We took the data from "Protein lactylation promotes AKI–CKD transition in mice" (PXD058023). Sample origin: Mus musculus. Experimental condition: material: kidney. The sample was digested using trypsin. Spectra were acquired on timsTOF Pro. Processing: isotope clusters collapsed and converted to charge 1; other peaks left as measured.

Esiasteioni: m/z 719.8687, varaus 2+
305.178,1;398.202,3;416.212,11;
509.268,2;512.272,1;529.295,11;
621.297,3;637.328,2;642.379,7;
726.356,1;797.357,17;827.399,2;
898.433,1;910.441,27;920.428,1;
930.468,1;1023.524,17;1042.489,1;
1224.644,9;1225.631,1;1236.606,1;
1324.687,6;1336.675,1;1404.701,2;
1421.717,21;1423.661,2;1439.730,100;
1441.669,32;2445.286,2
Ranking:
1. NTK[Lactyl]IIC[Carbamidomethyl]QGFTGK, 0.90
Theoretical neutral mass: 1437.7286 Da | Precursor mass error: -4.0 ppm | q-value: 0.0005 | Neutral mass: 1437.723 Da | Order not shown by the fragments: T2-K3, G8-F9, T10-K12
Annotated peaks: {"y3": 305.18, "y5": 509.27, "y6": 637.33, "y7": 797.36, "y8": 910.44, "y9": 1023.52, "y11": 1324.69, "b3": 416.21, "b4": 529.30, "b5": 642.38, "b7": 930.47, "b3-H2O": 398.20}